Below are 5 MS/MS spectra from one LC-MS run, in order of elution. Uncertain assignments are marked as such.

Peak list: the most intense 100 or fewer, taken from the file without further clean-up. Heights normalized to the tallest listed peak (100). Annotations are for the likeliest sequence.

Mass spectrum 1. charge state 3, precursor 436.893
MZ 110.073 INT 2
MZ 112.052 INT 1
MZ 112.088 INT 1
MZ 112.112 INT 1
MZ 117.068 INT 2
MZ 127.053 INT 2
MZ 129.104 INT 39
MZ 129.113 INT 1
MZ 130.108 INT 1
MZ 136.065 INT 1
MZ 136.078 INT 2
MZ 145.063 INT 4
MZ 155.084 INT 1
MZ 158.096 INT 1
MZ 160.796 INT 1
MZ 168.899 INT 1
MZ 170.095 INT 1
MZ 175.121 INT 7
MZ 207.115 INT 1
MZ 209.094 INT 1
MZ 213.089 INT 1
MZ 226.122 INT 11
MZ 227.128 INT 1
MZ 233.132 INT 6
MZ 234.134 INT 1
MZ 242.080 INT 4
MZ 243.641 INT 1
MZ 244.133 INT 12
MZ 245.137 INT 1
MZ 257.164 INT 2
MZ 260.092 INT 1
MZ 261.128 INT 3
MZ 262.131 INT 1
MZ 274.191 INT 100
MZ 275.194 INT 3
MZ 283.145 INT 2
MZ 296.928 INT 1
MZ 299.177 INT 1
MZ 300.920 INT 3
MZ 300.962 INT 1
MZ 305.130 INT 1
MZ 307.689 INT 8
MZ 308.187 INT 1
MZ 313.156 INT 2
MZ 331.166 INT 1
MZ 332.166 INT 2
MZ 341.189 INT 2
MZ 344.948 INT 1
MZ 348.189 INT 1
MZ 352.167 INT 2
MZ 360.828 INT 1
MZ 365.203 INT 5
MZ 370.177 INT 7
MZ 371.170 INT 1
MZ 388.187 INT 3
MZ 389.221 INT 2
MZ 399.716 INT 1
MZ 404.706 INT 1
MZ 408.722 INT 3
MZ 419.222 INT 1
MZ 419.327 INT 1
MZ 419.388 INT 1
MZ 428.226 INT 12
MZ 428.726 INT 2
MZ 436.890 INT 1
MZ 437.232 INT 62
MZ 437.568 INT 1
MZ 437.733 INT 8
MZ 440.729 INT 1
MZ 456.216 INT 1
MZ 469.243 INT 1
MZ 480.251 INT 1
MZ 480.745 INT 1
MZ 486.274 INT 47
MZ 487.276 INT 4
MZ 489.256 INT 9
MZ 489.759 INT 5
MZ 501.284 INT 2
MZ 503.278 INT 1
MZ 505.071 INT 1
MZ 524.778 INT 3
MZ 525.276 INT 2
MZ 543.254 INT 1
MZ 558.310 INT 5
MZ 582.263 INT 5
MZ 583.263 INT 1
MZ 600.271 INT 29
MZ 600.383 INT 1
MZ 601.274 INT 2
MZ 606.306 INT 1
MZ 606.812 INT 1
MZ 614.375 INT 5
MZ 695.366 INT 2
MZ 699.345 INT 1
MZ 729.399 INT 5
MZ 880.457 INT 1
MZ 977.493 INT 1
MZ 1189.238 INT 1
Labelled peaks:
175.121 → y(1)
501.284 → y(4)
558.310 → y(5)
695.366 → y(6)
348.189 → y(6)++
880.457 → y(8)
440.729 → y(8)++
977.493 → y(9)
489.256 → y(9)++
524.778 → y(10)++
606.306 → y(11)++
261.128 → b(2)
332.166 → b(3)
158.096 → y(1)-NH3
480.251 → y(9)-H2O++
480.745 → y(9)-NH3++
233.132 → a(2)
436.890 → prec+++
110.073 → imm. H
112.088 → imm. R-NH3
136.078 → imm. Y
234.134 → a(2) isotope
262.131 → b(2) isotope
489.759 → y(9)++ isotope
525.276 → y(10)++ isotope
606.812 → y(11)++ isotope
Potential peptides: {"PYAPGQHGPTQR": 0.90}
Modifications: none; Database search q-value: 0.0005

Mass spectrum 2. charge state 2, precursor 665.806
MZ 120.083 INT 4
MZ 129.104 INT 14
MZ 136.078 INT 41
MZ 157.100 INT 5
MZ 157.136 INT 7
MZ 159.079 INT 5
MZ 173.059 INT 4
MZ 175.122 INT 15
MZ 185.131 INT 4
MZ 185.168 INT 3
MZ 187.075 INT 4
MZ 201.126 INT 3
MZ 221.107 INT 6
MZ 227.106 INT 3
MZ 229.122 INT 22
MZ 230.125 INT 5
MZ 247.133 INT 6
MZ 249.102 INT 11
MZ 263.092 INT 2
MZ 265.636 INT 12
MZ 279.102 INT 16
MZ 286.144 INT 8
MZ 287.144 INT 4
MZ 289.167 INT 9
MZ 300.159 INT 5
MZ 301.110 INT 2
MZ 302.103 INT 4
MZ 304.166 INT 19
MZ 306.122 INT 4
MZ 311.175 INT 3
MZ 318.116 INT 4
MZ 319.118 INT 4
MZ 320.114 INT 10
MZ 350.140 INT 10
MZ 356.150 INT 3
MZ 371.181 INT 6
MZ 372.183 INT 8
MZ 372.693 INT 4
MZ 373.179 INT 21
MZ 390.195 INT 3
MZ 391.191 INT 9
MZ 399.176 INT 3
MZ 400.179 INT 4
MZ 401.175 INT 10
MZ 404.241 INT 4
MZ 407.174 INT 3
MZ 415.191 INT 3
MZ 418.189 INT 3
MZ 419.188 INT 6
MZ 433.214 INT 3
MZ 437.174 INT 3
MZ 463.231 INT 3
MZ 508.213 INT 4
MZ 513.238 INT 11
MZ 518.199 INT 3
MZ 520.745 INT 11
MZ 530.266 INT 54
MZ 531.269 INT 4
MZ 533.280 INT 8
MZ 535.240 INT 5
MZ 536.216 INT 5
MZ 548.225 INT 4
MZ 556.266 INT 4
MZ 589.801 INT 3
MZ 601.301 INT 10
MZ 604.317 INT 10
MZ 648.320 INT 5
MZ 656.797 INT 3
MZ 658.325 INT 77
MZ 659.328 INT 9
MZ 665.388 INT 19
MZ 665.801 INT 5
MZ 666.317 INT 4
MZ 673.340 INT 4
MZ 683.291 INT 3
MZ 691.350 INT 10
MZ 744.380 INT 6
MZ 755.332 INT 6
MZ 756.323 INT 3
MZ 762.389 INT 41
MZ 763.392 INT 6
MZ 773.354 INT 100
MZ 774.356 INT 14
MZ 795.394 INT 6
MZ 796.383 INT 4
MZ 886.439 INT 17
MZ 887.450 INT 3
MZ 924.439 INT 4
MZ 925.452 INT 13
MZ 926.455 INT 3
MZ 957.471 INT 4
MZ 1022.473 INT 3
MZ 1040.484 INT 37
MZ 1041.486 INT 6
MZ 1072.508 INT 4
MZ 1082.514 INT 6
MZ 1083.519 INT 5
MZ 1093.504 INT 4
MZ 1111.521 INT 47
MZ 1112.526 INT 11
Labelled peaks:
175.122 → y(1)
289.167 → y(2)
535.240 → y(4)
648.320 → y(5)
795.394 → y(6)
924.439 → y(7)
1082.514 → y(9)
249.102 → b(2)
306.122 → b(3)
407.174 → b(4)
536.216 → b(5)
683.291 → b(6)
796.383 → b(7)
518.199 → b(5)-H2O
221.107 → a(2)
656.797 → prec-H2O++
120.083 → imm. F
1083.519 → y(9) isotope
Potential peptides: {"E[Dehydrated]HGTEFLMDNR": 0.40, "none of these": 0.60}

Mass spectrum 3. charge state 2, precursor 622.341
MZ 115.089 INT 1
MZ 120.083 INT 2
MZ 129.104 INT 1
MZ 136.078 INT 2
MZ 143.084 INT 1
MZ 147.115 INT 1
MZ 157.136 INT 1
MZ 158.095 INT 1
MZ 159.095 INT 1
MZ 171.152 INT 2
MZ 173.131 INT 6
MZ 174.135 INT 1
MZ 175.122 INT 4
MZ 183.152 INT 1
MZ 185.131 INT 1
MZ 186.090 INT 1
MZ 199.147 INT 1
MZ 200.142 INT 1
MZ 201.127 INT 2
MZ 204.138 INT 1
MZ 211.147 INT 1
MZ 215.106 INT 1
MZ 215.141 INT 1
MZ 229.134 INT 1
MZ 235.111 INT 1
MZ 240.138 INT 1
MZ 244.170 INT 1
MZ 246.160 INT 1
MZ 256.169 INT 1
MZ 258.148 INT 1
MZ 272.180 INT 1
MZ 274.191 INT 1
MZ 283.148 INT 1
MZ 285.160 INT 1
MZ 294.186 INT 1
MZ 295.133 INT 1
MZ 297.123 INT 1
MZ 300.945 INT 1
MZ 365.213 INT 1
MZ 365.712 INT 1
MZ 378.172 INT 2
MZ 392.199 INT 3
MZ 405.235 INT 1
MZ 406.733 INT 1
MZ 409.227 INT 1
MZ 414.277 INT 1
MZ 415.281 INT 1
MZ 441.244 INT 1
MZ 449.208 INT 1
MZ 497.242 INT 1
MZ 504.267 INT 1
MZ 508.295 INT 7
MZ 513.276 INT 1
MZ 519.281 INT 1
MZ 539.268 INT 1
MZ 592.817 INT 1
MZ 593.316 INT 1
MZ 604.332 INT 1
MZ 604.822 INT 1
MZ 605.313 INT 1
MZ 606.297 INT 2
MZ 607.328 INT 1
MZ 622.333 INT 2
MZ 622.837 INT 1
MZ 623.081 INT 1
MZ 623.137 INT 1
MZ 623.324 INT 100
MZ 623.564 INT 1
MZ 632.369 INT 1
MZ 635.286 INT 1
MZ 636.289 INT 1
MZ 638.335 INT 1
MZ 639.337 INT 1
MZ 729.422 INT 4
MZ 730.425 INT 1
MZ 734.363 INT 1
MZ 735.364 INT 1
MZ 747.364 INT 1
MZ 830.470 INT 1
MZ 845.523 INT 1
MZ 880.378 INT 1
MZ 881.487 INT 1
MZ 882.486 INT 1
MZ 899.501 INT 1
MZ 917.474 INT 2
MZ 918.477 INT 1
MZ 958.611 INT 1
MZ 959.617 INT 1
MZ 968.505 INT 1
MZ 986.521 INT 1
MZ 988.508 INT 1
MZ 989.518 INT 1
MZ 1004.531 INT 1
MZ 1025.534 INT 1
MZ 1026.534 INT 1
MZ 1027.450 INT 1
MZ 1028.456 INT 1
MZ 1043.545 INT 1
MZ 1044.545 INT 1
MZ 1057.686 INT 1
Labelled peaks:
175.122 → y(1)
274.191 → y(2)
405.235 → y(3)
519.281 → y(4)
632.369 → y(5)
729.422 → y(6)
365.213 → y(6)++
830.470 → y(7)
899.501 → y(8)
986.521 → y(9)
1043.545 → y(10)
201.127 → b(2)
258.148 → b(3)
158.095 → y(1)-NH3
406.733 → y(7)-H2O++
881.487 → y(8)-H2O
441.244 → y(8)-H2O++
968.505 → y(9)-H2O
1025.534 → y(10)-H2O
513.276 → y(10)-H2O++
240.138 → b(3)-H2O
497.242 → b(6)-H2O
173.131 → a(2)
622.333 → prec++
174.135 → a(2) isotope
365.712 → y(6)++ isotope
622.837 → prec++ isotope
730.425 → y(6) isotope
882.486 → y(8)-H2O isotope
1026.534 → y(10)-H2O isotope
1044.545 → y(10) isotope
Potential peptides: {"SLGSS[Dehydrated]TPINMVR": 0.55, "SLGS[Dehydrated]STPINMVR": 0.25, "SLGSST[Dehydrated]PINMVR": 0.10}
Same sequence; the site is what is uncertain.

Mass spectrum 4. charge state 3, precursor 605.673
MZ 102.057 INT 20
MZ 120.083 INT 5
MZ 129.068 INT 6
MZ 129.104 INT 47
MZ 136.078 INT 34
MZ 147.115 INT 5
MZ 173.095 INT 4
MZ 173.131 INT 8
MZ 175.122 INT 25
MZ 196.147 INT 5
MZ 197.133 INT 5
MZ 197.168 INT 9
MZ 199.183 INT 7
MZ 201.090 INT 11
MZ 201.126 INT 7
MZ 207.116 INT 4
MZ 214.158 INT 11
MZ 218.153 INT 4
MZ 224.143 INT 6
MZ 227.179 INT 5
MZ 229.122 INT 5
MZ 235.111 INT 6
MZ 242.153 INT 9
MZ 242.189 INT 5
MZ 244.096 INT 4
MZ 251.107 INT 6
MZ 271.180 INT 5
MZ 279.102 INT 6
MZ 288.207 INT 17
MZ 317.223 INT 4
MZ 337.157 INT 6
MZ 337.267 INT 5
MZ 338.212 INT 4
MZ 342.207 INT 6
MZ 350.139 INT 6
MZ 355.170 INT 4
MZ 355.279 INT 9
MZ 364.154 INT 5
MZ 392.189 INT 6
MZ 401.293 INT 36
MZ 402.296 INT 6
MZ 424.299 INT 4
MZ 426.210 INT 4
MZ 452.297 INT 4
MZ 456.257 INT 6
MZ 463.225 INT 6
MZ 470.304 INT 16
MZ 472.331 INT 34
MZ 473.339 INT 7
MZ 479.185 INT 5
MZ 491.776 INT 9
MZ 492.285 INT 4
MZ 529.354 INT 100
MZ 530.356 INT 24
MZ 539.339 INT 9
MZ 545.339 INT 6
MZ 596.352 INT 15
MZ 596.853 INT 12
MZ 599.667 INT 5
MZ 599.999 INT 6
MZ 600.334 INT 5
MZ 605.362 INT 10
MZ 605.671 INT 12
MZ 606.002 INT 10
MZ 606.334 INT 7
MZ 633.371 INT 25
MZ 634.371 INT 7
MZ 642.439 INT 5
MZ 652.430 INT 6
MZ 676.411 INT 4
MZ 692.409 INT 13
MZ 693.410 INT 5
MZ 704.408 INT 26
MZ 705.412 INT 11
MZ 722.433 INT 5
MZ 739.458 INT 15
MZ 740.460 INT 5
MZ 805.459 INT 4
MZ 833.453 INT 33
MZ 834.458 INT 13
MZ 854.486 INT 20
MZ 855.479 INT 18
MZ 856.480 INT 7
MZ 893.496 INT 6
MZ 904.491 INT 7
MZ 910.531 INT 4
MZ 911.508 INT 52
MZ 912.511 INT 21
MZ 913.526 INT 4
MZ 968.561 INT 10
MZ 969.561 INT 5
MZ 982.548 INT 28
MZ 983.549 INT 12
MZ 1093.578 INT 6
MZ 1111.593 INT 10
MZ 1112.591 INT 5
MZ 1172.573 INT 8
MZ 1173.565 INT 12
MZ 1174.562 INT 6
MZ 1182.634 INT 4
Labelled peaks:
175.122 → y(1)
288.207 → y(2)
401.293 → y(3)
472.331 → y(4)
529.354 → y(5)
642.439 → y(6)
739.458 → y(7)
854.486 → y(8)
911.508 → y(9)
456.257 → y(9)++
982.548 → y(10)
491.776 → y(10)++
1111.593 → y(11)
1182.634 → y(12)
242.189 → b(2)
355.279 → b(3)
470.304 → b(4)
633.371 → b(5)
704.408 → b(6)
833.453 → b(7)
904.491 → b(8)
1173.565 → b(11)
271.180 → y(2)-NH3
722.433 → y(7)-NH3
893.496 → y(9)-H2O
1093.578 → y(11)-H2O
337.267 → b(3)-H2O
452.297 → b(4)-H2O
676.411 → a(6)
805.459 → a(7)
599.667 → prec-H2O+++
599.999 → prec-NH3+++
605.671 → prec+++
129.068 → int. AG
173.095 → int. AE-CO
199.183 → int. LL-CO
201.090 → int. AE
201.126 → int. LD-CO
207.116 → int. YA-CO
227.179 → int. LL
229.122 → int. LD
235.111 → int. YA
242.153 → int. IGA
244.096 → int. AGD
251.107 → int. DY-CO
279.102 → int. DY
342.207 → int. LLD
350.139 → int. DYA
364.154 → int. YAE
392.189 → int. LDY
463.225 → int. LDYA
479.185 → int. DYAE
102.057 → imm. E
136.078 → imm. Y
402.296 → y(3) isotope
473.339 → y(4) isotope
530.356 → y(5) isotope
600.334 → prec-NH3+++ isotope
606.002 → prec+++ isotope
606.334 → prec+++ 2nd isotope
634.371 → b(5) isotope
705.412 → b(6) isotope
740.460 → y(7) isotope
834.458 → b(7) isotope
912.511 → y(9) isotope
983.549 → y(10) isotope
1112.591 → y(11) isotope
1174.562 → b(11) isotope
Potential peptides: {"KLLDYAEAGDN[Ammonia-loss]IGALLR": 0.75, "none of these": 0.25}

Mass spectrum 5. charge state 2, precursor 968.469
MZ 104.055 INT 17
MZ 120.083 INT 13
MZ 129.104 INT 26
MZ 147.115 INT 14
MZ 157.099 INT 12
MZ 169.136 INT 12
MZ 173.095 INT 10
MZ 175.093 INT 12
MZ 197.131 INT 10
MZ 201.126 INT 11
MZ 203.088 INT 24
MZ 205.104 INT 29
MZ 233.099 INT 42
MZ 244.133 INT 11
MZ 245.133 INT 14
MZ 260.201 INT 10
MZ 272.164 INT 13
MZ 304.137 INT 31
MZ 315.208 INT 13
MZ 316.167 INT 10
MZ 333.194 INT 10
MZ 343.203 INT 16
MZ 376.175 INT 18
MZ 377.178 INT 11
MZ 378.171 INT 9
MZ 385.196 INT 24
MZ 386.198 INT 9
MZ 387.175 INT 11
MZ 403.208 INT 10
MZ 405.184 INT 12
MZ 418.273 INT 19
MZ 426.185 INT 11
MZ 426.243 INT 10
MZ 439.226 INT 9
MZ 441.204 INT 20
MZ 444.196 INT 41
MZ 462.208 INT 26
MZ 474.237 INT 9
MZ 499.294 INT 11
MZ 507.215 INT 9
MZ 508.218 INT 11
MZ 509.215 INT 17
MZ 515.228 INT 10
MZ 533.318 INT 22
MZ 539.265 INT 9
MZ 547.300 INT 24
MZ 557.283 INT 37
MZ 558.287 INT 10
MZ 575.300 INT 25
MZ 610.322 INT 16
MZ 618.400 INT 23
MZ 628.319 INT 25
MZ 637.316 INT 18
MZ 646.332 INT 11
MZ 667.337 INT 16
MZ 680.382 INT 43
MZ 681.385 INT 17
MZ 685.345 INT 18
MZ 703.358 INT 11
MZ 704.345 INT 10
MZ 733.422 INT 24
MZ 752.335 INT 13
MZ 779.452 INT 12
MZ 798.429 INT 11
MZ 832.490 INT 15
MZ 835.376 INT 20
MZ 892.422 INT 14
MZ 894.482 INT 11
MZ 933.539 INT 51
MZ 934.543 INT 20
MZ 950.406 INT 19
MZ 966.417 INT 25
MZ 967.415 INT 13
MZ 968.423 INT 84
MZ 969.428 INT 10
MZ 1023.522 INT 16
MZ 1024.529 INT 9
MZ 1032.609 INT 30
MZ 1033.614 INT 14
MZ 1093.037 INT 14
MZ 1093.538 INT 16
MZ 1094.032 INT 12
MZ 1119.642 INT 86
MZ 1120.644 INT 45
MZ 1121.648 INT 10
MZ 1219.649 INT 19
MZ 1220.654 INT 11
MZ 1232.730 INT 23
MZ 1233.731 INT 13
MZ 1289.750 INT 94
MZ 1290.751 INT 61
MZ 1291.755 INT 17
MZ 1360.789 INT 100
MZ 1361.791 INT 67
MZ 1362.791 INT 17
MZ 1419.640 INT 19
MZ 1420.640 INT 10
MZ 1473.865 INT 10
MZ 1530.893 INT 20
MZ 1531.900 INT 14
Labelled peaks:
147.115 → y(1)
260.201 → y(2)
203.088 → b(2)
403.208 → b(4)
129.104 → y(1)-H2O
385.196 → b(4)-H2O
175.093 → a(2)
104.055 → imm. M
386.198 → b(4)-H2O isotope
Potential peptides: {"AMISIYDYMENDLDLK via the M+2 peak": 0.65, "AMISIYDYMEN[Deamidated]DLDLK via the M+1 peak": 0.05, "MTAGITDKDYAKYESDK": 0.05, "none of these": 0.25}

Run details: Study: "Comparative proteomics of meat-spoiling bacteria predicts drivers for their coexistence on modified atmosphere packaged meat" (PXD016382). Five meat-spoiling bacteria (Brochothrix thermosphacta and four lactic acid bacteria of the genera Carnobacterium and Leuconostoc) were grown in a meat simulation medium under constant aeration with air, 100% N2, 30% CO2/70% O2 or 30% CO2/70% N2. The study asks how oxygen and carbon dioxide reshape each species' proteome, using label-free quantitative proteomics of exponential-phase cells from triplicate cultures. Sample details: material: bacterial cells; medium: meat simulation medium; time: exponential growth phase. Protease used: trypsin. Mass spectrometer Q Exactive HF-X, fragmentation HCD.